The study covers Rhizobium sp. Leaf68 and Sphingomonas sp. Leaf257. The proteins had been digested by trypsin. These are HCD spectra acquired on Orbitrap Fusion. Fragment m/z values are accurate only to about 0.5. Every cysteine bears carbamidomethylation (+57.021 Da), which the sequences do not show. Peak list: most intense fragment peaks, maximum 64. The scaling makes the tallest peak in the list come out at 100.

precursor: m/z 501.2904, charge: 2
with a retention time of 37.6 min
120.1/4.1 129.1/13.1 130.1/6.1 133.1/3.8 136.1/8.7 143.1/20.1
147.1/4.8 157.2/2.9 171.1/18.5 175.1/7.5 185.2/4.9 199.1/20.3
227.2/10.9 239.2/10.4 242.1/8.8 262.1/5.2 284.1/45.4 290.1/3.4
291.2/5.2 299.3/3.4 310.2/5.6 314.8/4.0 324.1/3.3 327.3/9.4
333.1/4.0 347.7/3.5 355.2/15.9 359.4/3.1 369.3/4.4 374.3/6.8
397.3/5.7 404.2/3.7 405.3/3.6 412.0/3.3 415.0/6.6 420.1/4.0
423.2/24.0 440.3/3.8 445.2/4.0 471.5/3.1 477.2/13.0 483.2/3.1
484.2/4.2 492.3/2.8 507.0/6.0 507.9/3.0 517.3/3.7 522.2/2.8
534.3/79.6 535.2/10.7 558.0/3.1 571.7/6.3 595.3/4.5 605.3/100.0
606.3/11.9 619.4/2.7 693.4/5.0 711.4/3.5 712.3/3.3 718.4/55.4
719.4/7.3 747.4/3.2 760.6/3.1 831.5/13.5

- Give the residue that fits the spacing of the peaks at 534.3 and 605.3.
  Between the peaks lies a gap of 71.0, matching alanine (A), for which the residue mass is 71.0.

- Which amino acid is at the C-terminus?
  That is arginine (R).

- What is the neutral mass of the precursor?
  1000.566 Da = 2 × (m/z − 1.00728).

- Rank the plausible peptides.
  {"GIILAGGSGTR": 0.98}

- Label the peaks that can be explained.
  175.1	y1
333.1	y3
477.2	y5
239.2	y5²⁺
534.3	y6
605.3	y7
718.4	y8
831.5	y9
171.1	b2
284.1	b3
397.3	b4
157.2	y1-H2O
517.3	y6-NH3
143.1	a2
369.3	a4
535.2	y6+i
606.3	y7+i
719.4	y8+i

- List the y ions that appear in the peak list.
  y1, y3, y5, y6, y7, y8 and y9.

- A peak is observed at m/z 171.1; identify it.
  The peak at m/z 171.1 is b2: the first 2 residues (GI), charge 1+.